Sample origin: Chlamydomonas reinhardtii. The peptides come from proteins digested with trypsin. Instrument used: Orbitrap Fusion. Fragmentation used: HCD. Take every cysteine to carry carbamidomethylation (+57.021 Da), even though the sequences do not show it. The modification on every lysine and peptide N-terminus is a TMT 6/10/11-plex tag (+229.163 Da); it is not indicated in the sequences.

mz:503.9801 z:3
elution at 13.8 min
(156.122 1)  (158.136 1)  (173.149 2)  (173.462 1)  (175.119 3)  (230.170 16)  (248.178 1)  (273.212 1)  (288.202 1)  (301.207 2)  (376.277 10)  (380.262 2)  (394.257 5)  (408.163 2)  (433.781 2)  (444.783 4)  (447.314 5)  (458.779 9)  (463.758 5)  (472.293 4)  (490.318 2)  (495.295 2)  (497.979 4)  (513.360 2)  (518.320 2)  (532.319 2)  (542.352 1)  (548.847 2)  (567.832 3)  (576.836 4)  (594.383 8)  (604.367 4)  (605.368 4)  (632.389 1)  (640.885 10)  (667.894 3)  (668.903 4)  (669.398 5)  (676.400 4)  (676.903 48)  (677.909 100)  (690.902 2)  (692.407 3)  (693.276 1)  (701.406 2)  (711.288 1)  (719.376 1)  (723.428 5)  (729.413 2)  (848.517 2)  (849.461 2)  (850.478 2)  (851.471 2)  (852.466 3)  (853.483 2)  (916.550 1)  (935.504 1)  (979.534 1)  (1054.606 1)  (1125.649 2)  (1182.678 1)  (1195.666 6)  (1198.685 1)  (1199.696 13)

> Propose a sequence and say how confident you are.
AKEEFAK
Posterior probability: 0.99

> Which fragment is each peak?
376.277 -> y1 +K, 447.314 -> y2 +A, 594.383 -> y3 +F, 723.428 -> y4 +E, 852.466 -> y5 +E, 605.368 -> y6^2 +K, 301.207 -> b1 +A, 394.257 -> b3^2 +KE, 916.550 -> b4 +E, 458.779 -> b4^2, 532.319 -> b5^2 +F, 567.832 -> b6^2 +A, 273.212 -> a1, 497.979 -> precursor-H2O^3, 230.170 -> intact tag

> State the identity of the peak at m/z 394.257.
m/z 394.257 is due to b3^2, that is, the first 3 residues (AKE), charge 2+.

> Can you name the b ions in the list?
b1, b3, b4, b5 and b6.

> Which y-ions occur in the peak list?
y1, y2, y3, y4, y5 and y6.